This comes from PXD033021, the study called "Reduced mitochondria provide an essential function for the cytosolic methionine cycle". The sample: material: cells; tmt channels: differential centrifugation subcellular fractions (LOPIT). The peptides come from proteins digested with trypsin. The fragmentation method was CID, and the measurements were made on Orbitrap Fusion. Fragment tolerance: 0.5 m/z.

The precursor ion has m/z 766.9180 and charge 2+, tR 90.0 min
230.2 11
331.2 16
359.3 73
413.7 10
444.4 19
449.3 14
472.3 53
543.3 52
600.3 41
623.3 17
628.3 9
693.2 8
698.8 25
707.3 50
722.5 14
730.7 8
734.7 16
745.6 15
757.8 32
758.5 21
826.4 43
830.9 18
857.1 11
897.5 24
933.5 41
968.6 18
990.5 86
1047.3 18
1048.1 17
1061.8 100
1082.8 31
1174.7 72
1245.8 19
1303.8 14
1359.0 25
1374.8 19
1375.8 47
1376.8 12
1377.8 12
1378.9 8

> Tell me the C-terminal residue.
R = arginine.

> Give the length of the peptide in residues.
Number of residues: 12.

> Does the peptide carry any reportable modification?
Yes, this peptide has a TMT 6/10/11-plex tag on the N-terminus.

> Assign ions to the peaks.
  707.3 y6
  933.5 y8 +PE
  990.5 y9 +G
  1061.8 y10 +A
  1174.7 y11 +I
  359.3 b1 +(+229.16)-E
  472.3 b2 +I
  543.3 b3 +A
  600.3 b4 +G
  826.4 b6 +PE
  897.5 b7 +A
  968.6 b8 +A
  1082.8 b9 +N
  1245.8 b10 +Y
  1359.0 b11 +L
  331.2 a1
  444.4 a2
  757.8 precursor-H2O 2+

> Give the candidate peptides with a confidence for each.
(+229.16)-EIAGPEAANYLR
Chance of being right: 0.99
Could also be: nothing close

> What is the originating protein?
SH3 domain protein (PAPYR_4207, A0ABQ8UST8), residues 63 to 74.